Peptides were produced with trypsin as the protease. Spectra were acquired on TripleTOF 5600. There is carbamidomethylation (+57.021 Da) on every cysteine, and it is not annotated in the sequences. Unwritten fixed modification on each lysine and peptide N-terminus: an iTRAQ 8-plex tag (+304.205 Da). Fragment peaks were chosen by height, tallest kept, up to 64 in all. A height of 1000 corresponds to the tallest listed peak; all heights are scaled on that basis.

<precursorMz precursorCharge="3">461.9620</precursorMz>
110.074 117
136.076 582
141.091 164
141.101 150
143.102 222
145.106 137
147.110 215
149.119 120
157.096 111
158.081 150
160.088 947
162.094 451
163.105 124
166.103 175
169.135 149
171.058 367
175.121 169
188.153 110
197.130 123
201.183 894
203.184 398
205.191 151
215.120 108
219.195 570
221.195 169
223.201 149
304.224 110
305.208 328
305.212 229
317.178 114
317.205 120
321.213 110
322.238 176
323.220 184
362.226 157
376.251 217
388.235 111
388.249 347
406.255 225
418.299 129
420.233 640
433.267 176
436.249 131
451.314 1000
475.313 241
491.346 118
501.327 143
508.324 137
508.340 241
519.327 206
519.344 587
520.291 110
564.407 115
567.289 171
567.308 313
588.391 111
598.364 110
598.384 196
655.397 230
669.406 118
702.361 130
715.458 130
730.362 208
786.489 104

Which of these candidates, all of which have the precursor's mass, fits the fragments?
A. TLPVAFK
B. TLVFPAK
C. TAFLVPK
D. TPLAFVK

Answer: A

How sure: 98%
Labelled peaks:
intact tag 305.208
b1+ 406.255
y5++ 433.267
y1+ 451.314
a2+ 491.346
b2-H2O+ 501.327
b2+ 519.344
a3+ 588.391
y2+ 598.384
y3+ 669.406
b4+ 715.458
b5+ 786.489